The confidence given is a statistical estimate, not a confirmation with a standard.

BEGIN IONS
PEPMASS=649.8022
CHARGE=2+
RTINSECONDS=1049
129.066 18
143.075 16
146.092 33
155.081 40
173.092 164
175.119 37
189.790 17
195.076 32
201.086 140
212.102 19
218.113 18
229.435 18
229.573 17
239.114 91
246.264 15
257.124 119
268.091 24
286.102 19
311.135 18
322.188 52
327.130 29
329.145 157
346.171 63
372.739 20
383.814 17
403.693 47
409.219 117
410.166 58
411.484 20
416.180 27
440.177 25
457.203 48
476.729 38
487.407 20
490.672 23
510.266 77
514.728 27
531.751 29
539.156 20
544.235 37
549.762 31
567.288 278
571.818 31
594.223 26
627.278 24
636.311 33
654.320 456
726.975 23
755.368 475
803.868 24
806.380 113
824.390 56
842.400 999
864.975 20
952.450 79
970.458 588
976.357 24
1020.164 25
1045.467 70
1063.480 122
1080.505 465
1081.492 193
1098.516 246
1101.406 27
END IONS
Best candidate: AEQQSTSGTSFR
Confidence in the match: 0.99
Mods: none | Calculated monoisotopic mass: 1297.5899 Da | Precursor error: -0.0 ppm | Matched intensity: 79% | Bonds covered: 10 of 11 | From protein: Formimidoylglutamase (hutG, P63570) | Location: 162-173 | Organism: Staphylococcus aureus | Measured neutral mass: 1297.590 Da | Order not fixed by the main ion series: A1-E2
Interpreted peaks: {"a2": 173.092, "y1": 175.119, "b2": 201.086, "internal QQ": 257.124, "b3-H2O": 311.135, "y2": 322.188, "b3": 329.145, "y3": 409.219, "b4-NH3": 440.177, "b4": 457.203, "y9-H2O++": 476.729, "y4": 510.266, "b5": 544.235, "y10++": 549.762, "y5": 567.288, "b6-H2O": 627.278, "y6-H2O": 636.311, "y6": 654.320, "y7": 755.368, "y8-H2O": 824.390, "y8": 842.400, "y9-H2O": 952.450, "y9": 970.458, "y10-H2O": 1080.505, "y10-NH3": 1081.492, "y10": 1098.516}

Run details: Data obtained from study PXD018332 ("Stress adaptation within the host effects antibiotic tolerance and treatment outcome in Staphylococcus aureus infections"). Biological source: Staphylococcus aureus. Digestion was done with trypsin. Instrument for these spectra: Q Exactive.